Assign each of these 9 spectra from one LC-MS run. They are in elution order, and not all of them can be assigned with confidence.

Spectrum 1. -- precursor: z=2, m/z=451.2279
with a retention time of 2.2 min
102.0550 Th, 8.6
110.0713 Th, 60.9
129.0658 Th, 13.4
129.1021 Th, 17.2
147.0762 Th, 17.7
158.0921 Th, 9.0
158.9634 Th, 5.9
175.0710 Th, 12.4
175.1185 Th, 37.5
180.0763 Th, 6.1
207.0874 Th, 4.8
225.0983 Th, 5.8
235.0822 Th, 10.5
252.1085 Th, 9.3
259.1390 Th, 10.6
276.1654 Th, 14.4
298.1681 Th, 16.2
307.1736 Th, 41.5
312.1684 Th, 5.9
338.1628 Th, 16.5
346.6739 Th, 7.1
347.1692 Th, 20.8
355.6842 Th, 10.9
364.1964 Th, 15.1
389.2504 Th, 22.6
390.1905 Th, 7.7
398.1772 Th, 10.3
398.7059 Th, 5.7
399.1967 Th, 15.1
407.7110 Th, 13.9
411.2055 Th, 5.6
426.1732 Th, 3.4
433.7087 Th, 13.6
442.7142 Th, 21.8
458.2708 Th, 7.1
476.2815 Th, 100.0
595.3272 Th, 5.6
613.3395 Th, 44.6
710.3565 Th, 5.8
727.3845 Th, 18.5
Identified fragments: 476.2815 is y4, 110.0713 is imm(H), 613.3395 is y5, 307.1736 is y5²⁺, 175.1185 is y1, 389.2504 is y3, 442.7142 is prec-NH3²⁺, 727.3845 is y6, 147.0762 is a2, 298.1681 is y5-H2O²⁺, 399.1967 is y7-NH3²⁺, 364.1964 is y6²⁺, 276.1654 is y2, 407.7110 is y7²⁺, 175.0710 is b2, 355.6842 is y6-NH3²⁺, 259.1390 is y2-NH3, 398.1772 is a4, 252.1085 is NH internal, 158.0921 is y1-NH3, 458.2708 is y4-H2O, 225.0983 is HS internal, 710.3565 is y6-NH3, 398.7059 is y7-H2O²⁺, 595.3272 is y5-H2O, 207.0874 is HS-H2O internal, 426.1732 is b4
Interpretation: SSNHSLTR (prob. 0.99)
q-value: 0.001 | Source protein: NACHT, LRR and PYD domains-containing protein 3 (Nlrp3, Q8R4B8) | Neutral mass: 900.441 Da | Order not fixed by the main ion series: none

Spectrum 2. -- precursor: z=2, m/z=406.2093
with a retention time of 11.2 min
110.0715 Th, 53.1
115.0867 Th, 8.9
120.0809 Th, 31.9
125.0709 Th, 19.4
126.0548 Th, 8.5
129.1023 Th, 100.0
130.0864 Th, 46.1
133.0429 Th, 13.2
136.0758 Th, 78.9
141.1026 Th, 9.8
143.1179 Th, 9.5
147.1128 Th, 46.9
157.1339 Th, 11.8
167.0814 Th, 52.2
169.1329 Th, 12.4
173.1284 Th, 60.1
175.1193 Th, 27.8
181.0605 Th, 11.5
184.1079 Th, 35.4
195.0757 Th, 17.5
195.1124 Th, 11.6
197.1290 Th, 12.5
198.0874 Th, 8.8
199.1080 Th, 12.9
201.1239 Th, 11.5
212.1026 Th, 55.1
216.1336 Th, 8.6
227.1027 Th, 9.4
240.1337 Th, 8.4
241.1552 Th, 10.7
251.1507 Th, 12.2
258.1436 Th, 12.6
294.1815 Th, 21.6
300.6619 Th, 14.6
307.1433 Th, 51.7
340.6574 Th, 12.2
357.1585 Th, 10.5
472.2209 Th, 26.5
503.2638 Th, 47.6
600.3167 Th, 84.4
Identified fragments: 129.1023 is y1-H2O, 600.3167 is y5, 212.1026 is b2, 307.1433 is y2, 503.2638 is y4, 147.1128 is y1, 130.0864 is y1-NH3, 184.1079 is a2, 294.1815 is PPV internal, 195.0757 is b2-NH3, 300.6619 is y5²⁺, 133.0429 is imm(C(cam)), 357.1585 is PVC[+57.0215] internal
Interpretation: PNPPVC[+57.0215]K (prob. 0.95)
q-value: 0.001 | Source protein: NACHT, LRR and PYD domains-containing protein 3 (Nlrp3, Q8R4B8) | Neutral mass: 810.404 Da | Order not fixed by the main ion series: P1-N2, P4-V5

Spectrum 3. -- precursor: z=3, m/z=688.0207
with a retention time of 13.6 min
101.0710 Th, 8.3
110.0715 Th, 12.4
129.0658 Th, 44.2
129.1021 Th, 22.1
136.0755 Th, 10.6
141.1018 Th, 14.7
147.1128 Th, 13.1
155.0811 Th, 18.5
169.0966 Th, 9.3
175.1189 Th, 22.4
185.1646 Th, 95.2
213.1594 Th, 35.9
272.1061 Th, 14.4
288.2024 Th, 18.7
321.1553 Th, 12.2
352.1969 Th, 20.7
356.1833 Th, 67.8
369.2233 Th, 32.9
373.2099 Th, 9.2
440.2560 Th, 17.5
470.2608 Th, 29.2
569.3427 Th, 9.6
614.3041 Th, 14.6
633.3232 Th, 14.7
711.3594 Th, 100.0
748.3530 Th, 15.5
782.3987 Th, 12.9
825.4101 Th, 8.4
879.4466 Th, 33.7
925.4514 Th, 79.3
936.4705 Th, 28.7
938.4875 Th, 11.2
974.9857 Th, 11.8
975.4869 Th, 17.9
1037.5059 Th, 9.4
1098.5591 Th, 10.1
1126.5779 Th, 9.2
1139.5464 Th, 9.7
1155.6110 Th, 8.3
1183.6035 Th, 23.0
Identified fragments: 185.1646 is a2, 925.4514 is y18²⁺, 213.1594 is b2, 879.4466 is y8, 369.2233 is y3, 936.4705 is y9, 1183.6035 is b12, 175.1189 is y1, 352.1969 is y3-NH3, 155.0811 is PG internal, 975.4869 is y19²⁺ 13C, 440.2560 is y4, 141.1018 is AP-CO internal, 782.3987 is y7, 974.9857 is y19²⁺, 569.3427 is b5, 1037.5059 is y10, 169.0966 is AP internal, 1126.5779 is b11, 825.4101 is y16²⁺, 1155.6110 is a12
Interpretation: IVAERPGTNSTGPGPM[+57.0215]APPR (prob. 0.70); else none of these (prob. 0.30)
Neutral mass: 2061.040 Da

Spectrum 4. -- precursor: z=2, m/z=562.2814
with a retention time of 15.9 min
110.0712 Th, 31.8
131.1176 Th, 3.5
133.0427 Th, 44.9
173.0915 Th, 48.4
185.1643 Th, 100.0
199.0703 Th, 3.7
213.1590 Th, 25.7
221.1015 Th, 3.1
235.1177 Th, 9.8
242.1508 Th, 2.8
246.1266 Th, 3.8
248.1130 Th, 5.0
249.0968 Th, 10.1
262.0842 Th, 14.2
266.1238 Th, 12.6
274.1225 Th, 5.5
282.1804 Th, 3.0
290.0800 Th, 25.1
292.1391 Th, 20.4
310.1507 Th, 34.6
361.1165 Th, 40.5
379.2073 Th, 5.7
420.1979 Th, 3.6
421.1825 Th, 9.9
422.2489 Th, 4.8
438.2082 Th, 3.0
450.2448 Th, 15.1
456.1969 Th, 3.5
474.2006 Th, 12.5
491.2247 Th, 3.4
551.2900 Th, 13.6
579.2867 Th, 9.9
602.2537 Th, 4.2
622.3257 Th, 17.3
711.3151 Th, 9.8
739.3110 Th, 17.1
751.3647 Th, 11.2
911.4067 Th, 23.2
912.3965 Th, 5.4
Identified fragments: 185.1643 is a2, 173.0915 is y2, 133.0427 is imm(C(cam)), 361.1165 is C[+57.0215]EA internal, 310.1507 is y3, 110.0712 is imm(H), 213.1590 is b2, 290.0800 is C[+57.0215]E internal, 911.4067 is y8, 292.1391 is y3-H2O, 622.3257 is y6, 450.2448 is ALQH internal, 262.0842 is C[+57.0215]E-CO internal, 551.2900 is y5, 266.1238 is QH internal, 474.2006 is LC[+57.0215]EA internal, 751.3647 is y7, 421.1825 is y4-NH3, 235.1177 is HP internal, 379.2073 is LQH internal, 274.1225 is LC[+57.0215] internal, 246.1266 is LC[+57.0215]-CO internal, 420.1979 is y4-H2O, 456.1969 is y8²⁺, 438.2082 is y4, 242.1508 is LQ internal
Interpretation: VLC[+57.0215]EALQHPG (prob. 0.99)
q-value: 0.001 | Source protein: NACHT, LRR and PYD domains-containing protein 3 (Nlrp3, Q8R4B8) | Neutral mass: 1122.548 Da | Order not fixed by the main ion series: V1-L2, P9-G10

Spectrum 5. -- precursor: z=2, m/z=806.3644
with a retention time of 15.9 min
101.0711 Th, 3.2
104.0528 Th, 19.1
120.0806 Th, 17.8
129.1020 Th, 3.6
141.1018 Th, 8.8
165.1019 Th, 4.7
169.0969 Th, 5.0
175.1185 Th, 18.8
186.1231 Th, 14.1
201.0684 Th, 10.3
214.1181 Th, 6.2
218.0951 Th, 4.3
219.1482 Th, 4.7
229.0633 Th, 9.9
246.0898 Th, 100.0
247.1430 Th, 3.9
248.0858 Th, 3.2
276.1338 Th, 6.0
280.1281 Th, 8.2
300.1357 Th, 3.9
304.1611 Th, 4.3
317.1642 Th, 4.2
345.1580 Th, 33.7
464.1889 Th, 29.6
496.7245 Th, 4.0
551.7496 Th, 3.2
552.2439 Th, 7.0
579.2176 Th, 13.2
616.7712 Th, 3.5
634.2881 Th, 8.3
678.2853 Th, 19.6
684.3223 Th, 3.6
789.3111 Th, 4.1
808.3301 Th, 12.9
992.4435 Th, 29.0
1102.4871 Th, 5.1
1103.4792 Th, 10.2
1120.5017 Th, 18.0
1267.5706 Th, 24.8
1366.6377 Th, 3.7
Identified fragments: 246.0898 is b2, 345.1580 is b3, 464.1889 is y3, 992.4435 is y7, 1267.5706 is y9, 678.2853 is y5, 104.0528 is imm(M), 175.1185 is y1, 1120.5017 is y8, 120.0806 is imm(F), 186.1231 is NV-CO internal, 579.2176 is y4, 1103.4792 is y8-NH3, 229.0633 is b2-NH3, 634.2881 is y9²⁺, 552.2439 is y8-NH3²⁺, 214.1181 is NV internal, 276.1338 is FQ internal, 1102.4871 is y8-H2O, 219.1482 is VF-CO internal, 218.0951 is a2, 304.1611 is y2, 317.1642 is a3, 789.3111 is y6-H2O, 496.7245 is y7²⁺, 247.1430 is VF internal, 1366.6377 is y10, 101.0711 is imm(Q), 551.7496 is y8-H2O²⁺
Interpretation: MNVFQK[+57.0215]EVDC[+57.0215]ER (prob. 0.60); else MNVFQKE[+57.0215]VDC[+57.0215]ER (prob. 0.15); else none of these (prob. 0.25)
The doubt is over which residue is modified.
Neutral mass: 1610.714 Da

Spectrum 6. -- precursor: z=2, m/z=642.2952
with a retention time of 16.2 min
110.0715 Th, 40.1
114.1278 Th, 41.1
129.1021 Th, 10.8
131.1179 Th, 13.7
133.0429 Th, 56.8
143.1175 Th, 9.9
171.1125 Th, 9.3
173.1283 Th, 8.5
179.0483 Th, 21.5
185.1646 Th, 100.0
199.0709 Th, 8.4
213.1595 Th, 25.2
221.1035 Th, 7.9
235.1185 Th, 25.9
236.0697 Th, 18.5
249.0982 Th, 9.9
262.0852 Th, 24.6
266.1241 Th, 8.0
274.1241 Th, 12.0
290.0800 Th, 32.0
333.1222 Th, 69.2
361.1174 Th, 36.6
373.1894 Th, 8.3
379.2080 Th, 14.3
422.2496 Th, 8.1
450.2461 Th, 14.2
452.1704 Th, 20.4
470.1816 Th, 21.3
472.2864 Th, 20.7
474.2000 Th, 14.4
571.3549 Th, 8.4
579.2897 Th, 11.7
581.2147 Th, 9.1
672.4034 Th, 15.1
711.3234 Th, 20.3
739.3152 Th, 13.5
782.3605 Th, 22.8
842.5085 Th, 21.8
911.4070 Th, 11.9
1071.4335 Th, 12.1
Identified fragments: 185.1646 is a2, 333.1222 is y3, 133.0429 is imm(C(cam)), 110.0715 is imm(H), 361.1174 is C[+57.0215]EA internal, 290.0800 is C[+57.0215]E internal, 235.1185 is HP internal, 213.1595 is b2, 262.0852 is C[+57.0215]E-CO internal, 782.3605 is y7, 179.0483 is y1, 470.1816 is y4, 452.1704 is y4-H2O, 711.3234 is y6, 236.0697 is y2, 474.2000 is LC[+57.0215]EA internal, 379.2080 is LQH internal, 450.2461 is ALQH internal, 1071.4335 is y9, 274.1241 is LC[+57.0215] internal, 911.4070 is y8, 581.2147 is y5-NH3, 373.1894 is b3, 266.1241 is QH internal
Interpretation: VLC[+57.0215]EALQHPGC[+57.0215] (prob. 0.99)
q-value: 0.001 | Source protein: NACHT, LRR and PYD domains-containing protein 3 (Nlrp3, Q8R4B8) | Neutral mass: 1282.576 Da | Order not fixed by the main ion series: V1-L2, L6-Q7

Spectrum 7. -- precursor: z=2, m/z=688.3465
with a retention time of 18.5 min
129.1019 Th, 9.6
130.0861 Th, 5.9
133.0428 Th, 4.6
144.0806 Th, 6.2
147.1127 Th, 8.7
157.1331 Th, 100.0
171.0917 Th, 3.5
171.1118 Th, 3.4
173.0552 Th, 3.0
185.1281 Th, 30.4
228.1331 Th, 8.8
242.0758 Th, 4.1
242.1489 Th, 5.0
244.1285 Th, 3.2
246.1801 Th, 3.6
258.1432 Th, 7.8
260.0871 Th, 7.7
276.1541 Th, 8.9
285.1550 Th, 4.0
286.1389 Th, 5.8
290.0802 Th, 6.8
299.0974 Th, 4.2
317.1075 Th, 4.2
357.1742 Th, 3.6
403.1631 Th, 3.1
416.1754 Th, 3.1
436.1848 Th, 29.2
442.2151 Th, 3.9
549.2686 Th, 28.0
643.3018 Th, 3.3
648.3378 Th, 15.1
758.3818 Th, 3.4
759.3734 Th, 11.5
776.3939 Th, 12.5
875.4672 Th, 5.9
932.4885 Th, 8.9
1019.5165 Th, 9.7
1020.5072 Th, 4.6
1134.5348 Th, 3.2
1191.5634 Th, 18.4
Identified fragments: 157.1331 is a2, 185.1281 is b2, 436.1848 is y3, 549.2686 is y4, 1191.5634 is y11, 648.3378 is y5, 776.3939 is y6, 759.3734 is y6-NH3, 1019.5165 is y9, 129.1019 is y1-H2O, 932.4885 is y8, 276.1541 is y2, 228.1331 is VQ internal, 147.1127 is y1, 258.1432 is y2-H2O, 260.0871 is GDS internal, 290.0802 is C[+57.0215]E internal, 130.0861 is y1-NH3, 875.4672 is y7, 286.1389 is LGD internal, 242.1489 is b3, 133.0428 is imm(C(cam)), 317.1075 is GDSG internal, 242.0758 is GDS-H2O internal, 285.1550 is GVQ internal, 357.1742 is b4, 171.1118 is LG internal, 758.3818 is y6-H2O, 244.1285 is SGV internal, 1134.5348 is y10, 403.1631 is LC[+57.0215]E internal, 173.0552 is GD internal
Interpretation: ALGDSGVQVLC[+57.0215]EK (prob. 0.99)
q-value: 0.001 | Source protein: NACHT, LRR and PYD domains-containing protein 3 (Nlrp3, Q8R4B8) | Neutral mass: 1374.678 Da | Order not fixed by the main ion series: A1-L2

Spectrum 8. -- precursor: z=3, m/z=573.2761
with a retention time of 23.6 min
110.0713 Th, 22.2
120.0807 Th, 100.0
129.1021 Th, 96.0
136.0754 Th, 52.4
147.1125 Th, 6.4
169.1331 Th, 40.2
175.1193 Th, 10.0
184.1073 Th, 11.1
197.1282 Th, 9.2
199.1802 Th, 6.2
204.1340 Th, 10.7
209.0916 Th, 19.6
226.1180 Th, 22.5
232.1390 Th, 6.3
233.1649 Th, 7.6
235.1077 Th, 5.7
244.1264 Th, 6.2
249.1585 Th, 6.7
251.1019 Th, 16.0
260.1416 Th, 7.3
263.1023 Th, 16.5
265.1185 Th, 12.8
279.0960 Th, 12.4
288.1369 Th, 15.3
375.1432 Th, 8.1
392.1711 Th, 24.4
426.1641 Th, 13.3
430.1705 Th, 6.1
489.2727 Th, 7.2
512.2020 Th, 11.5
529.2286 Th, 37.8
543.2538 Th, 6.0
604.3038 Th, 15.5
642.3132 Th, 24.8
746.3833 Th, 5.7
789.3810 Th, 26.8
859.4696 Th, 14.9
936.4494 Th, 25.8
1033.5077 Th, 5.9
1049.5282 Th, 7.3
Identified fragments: -
Interpretation: no peptide assigned
Neutral mass: 1716.806 Da

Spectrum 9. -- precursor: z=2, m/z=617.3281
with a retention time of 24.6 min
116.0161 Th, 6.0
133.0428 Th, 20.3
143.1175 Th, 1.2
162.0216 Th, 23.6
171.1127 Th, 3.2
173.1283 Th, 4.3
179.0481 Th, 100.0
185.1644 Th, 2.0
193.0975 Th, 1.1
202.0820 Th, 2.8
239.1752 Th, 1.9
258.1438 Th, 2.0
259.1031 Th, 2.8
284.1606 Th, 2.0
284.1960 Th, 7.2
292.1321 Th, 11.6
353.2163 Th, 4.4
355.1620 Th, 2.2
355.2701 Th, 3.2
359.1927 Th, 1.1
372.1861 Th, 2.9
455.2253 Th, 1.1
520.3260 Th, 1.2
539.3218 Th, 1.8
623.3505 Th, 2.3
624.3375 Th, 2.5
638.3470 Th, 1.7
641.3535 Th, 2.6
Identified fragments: 179.0481 is y1, 133.0428 is imm(C(cam)), 292.1321 is y2, 284.1960 is b3, 171.1127 is b2, 372.1861 is NSGL internal, 202.0820 is NS internal, 259.1031 is NSG internal, 624.3375 is b7-NH3, 623.3505 is b7-H2O, 258.1438 is SGL internal, 143.1175 is a2, 359.1927 is SGLT internal
Interpretation: LGLVNSGLTSIC[+57.0215] (prob. 0.85); else none of these (prob. 0.15)
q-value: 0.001 | Source protein: NACHT, LRR and PYD domains-containing protein 3 (Nlrp3, Q8R4B8) | Neutral mass: 1232.642 Da | Order not fixed by the main ion series: L1-G2, V4-S10

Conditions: Sample organism: Mus musculus. Protein digestion was performed with trypsin. Fragmentation: HCD; instrument: Q Exactive HF.